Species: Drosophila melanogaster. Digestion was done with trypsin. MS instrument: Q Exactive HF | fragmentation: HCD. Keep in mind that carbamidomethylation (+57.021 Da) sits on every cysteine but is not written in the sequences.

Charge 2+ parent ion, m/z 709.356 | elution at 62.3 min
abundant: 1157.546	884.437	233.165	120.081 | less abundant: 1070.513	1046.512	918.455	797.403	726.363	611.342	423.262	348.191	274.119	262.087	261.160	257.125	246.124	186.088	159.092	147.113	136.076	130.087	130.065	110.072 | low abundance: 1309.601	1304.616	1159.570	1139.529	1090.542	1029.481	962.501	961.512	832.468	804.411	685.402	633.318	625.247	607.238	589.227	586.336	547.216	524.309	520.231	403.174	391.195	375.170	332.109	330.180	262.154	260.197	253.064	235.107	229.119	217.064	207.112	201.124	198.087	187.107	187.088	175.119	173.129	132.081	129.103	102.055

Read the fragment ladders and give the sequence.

The precursor at m/z 709.356, charge 2+, has a neutral mass of 1416.697 Da.

y-ion ladder, read starting at the C-terminus, from H2O plus a proton (19.018):
y1 147.113: +128.095 = K
y2 260.197: +113.084 = L/I
y3 423.262: +163.065 = Y
y4 524.309: +101.047 = T
y5 611.342: +87.033 = S
y6 726.363: +115.021 = D
y7 797.403: +71.040 = A
y8 884.437: +87.034 = S
y9 1070.513: +186.076 = W
y10 1157.546: +87.033 = S
y11 1304.616: +147.070 = F
Intact peptide (MH+) less the final y ion: 113.09 = L/I

b ions in order from the N-terminus, measured from a proton (1.007):
b2 261.160: +260.153 = a gap (could be F + L/I, in either order)
b3 348.191: +87.031 = S

Matched to LFSWSADSTYIK, 1416.693 Da calc. These steps cannot tell L from I.

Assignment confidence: 0.99
Marked peaks: 147.113 -> y1; 260.197 -> y2; 423.262 -> y3; 524.309 -> y4; 611.342 -> y5; 726.363 -> y6; 797.403 -> y7; 884.437 -> y8; 1070.513 -> y9; 1157.546 -> y10; 1304.616 -> y11; 261.160 -> b2; 348.191 -> b3; 129.103 -> y1-H2O; 130.087 -> y1-NH3; 1139.529 -> y10-H2O; 330.180 -> b3-H2O; 233.165 -> a2; 207.112 -> int. FS-CO; 235.107 -> int. FS; 246.124 -> int. SW-CO; 274.119 -> int. SW; 120.081 -> immonium F; 136.076 -> immonium Y; 159.092 -> immonium W
Another precursor seems to contribute: M(ox)NLSEDVDLEEFVARPDK [z=3] - 262.087 -> b2; 375.170 -> b3; 685.402 -> y6; 832.468 -> y7; 961.512 -> y8